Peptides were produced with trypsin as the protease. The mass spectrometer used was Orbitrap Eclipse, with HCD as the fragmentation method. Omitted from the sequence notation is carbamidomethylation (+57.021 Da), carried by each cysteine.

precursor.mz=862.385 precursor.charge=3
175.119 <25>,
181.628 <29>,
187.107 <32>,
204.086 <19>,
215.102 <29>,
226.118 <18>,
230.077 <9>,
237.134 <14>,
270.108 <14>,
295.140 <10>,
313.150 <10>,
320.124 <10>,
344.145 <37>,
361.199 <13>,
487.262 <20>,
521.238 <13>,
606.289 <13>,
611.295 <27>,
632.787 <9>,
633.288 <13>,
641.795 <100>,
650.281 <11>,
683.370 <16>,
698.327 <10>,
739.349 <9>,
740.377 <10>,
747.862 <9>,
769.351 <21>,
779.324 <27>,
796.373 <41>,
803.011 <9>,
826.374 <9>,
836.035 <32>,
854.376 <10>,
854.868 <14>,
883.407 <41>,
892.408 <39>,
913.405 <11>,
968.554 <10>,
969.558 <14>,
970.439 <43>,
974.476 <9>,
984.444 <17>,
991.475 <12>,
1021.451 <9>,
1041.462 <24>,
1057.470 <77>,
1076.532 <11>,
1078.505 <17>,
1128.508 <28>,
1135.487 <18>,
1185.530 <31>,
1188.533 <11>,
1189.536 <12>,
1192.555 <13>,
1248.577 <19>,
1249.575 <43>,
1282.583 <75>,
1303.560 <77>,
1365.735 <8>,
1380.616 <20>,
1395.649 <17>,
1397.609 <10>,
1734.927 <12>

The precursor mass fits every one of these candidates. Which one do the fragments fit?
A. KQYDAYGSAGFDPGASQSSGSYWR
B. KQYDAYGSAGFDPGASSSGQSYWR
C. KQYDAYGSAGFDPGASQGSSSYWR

B, that is, KQYDAYGSAGFDPGASSSGQSYWR. Matches (b and y ions) = 19 for A, 22 for B and 20 for C.

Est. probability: 0.99
Labelled peaks:
175.119,y1
226.118,internal PGA
270.108,internal DPG
313.150,internal PGAS
320.124,internal GFD
361.199,y2
521.238,b10++
606.289,b5
611.295,y4
632.787,y12-H2O++
633.288,y12-H2O++ isotope
641.795,y12++
739.349,y5
769.351,b6
796.373,y6
826.374,b7
883.407,y7
913.405,b8
970.439,y8
984.444,b9
1041.462,b10
1057.470,y9
1128.508,y10
1185.530,y11
1188.533,b11
1189.536,b11 isotope
1282.583,y12
1303.560,b12
1397.609,y13